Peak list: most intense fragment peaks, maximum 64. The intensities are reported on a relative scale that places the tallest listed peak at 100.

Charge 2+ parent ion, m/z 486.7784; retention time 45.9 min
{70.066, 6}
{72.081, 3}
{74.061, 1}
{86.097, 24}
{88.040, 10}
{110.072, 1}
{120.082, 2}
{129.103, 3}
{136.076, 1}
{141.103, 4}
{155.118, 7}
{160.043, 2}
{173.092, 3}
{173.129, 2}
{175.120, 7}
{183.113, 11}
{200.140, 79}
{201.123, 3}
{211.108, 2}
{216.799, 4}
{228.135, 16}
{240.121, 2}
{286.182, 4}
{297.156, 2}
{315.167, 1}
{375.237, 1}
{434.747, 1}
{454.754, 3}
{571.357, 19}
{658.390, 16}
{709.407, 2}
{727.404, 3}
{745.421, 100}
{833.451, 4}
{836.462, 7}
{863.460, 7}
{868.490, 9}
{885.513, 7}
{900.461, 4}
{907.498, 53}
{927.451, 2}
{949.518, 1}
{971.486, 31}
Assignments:
175.12: y1 +R
375.24: y3 +TV
571.36: y5 +PV
286.18: y5(2+)
658.39: y6 +S
745.42: y7 +S
228.14: b2 +NI
315.17: b3 +S
727.40: y7-H2O
211.11: b2-NH3
297.16: b3-H2O
200.14: a2
173.13: int. IS-CO
183.11: int. IS-H2O
201.12: int. IS
70.07: Imm-P
72.08: Imm-V
74.06: Imm-T
86.10: Imm-L/I
ID: NISSPVTVR (0.99)
Modifications: none
Formula: C41H73N13O14
Monoisotopic mass: 971.5400 Da
Error: +2.3 ppm
Cleavages seen: 5 of 8
Organism: Homo sapiens
Measured neutral mass: 971.542 Da

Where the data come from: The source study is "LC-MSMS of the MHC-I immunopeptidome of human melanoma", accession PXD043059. The sample under study is from Homo sapiens. Peptides analyzed as is, no protease digest. The mass spectrometer was orbitrap.